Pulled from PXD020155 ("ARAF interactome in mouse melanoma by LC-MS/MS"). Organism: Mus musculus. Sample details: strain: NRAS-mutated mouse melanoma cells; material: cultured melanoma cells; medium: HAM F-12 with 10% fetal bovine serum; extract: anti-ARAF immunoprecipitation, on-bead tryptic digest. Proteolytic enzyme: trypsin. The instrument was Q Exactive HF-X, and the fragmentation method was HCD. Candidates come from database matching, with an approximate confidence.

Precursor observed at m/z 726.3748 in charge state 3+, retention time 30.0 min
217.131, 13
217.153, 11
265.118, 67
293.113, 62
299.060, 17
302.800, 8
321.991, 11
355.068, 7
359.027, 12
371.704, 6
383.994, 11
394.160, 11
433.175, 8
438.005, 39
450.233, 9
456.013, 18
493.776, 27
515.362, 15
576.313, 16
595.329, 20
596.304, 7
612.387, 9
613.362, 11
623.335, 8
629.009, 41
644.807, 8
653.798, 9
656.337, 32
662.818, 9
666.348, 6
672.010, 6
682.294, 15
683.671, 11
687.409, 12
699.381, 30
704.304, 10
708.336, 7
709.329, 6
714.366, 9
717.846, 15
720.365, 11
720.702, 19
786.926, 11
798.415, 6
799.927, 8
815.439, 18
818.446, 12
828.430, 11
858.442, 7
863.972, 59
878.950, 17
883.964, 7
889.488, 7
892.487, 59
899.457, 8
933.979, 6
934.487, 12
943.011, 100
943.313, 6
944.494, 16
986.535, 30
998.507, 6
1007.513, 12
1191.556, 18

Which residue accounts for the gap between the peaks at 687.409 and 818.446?
They sit 131.037 apart, and that matches methionine (M) (residue mass 131.040).

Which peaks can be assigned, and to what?
265.118 → a2
293.113 → b2
394.160 → b3
433.175 → b4-H2O
493.776 → y9++
515.362 → y4
612.387 → y5-H2O
613.362 → y5-NH3
644.807 → b13++
687.409 → y6
699.381 → y13-NH3++
720.365 → parent-H2O+++
720.702 → parent-NH3+++
786.926 → y15++
815.439 → y16++
818.446 → y7
863.972 → y17++
883.964 → y18-NH3++
889.488 → y8
892.487 → y18++
933.979 → y19-H2O++
934.487 → y19-NH3++
943.011 → y19++
986.535 → y9
998.507 → y20-H2O++
1007.513 → y20++
1191.556 → b12

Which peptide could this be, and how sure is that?
YETGPGGTSRGKPAMGDVLRK (confident)